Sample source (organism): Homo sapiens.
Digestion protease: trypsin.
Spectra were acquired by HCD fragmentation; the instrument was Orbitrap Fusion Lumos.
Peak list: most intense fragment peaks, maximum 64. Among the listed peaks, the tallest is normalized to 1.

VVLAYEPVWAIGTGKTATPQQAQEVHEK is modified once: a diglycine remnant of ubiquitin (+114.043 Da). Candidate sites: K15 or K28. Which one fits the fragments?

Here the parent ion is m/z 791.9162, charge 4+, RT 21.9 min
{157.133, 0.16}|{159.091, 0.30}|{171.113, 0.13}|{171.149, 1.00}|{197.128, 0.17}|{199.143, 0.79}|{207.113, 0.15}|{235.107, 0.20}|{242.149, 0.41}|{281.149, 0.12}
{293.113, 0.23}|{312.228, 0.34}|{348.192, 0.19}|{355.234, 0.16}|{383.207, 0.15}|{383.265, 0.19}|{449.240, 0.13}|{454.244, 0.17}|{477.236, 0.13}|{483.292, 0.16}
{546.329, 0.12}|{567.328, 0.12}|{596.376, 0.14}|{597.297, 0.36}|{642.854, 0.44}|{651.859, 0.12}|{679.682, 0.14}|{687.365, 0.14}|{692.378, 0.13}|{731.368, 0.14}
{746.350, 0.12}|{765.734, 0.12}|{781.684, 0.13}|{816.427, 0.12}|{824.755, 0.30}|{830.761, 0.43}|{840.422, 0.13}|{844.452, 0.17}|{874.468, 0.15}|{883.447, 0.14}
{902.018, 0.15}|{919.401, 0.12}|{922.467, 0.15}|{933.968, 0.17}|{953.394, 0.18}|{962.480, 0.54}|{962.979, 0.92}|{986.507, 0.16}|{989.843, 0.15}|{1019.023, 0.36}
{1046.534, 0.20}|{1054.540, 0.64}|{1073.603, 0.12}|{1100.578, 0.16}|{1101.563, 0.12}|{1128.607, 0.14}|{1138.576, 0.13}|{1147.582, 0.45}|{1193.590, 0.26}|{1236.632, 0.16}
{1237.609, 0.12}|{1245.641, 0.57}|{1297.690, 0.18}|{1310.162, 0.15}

There is a fit between y(3)^2 at 207.113, y(10)^2 at 597.297 and y(10) at 1193.590 and K15, and none between y(3)^2 at 207.113, y(10)^2 at 597.297 and y(10) at 1193.590 and K28. K15 is the site: VVLAYEPVWAIGTGK[+114.0429]TATPQQAQEVHEK.

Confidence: firm, 99%
Assigned peaks:
mz,ion
159.091,imm W
171.113,internal IG
171.149,a(2)
197.128,internal PV
199.143,b(2)
207.113,y(3)^2
235.107,internal AY
242.149,internal AIG
293.113,internal YE
312.228,b(3)
348.192,internal LAY
383.207,internal PVW
383.265,b(4)
454.244,internal PVWA
477.236,internal LAYE
546.329,b(5)
567.328,internal PVWAI
597.297,y(10)^2
679.682,y(18)^3
830.761,y(22)^3
840.422,y(7)
883.447,y(15)^2
933.968,y(16)^2
962.480,y(17)^2
962.979,y(17)^2+i
1019.023,y(18)^2
1054.540,y(19)^2
1128.607,b(10)
1138.576,y(20)-H2O^2
1147.582,y(20)^2
1193.590,y(10)
1236.632,y(22)-H2O^2
1245.641,y(22)^2
1310.162,y(23)^2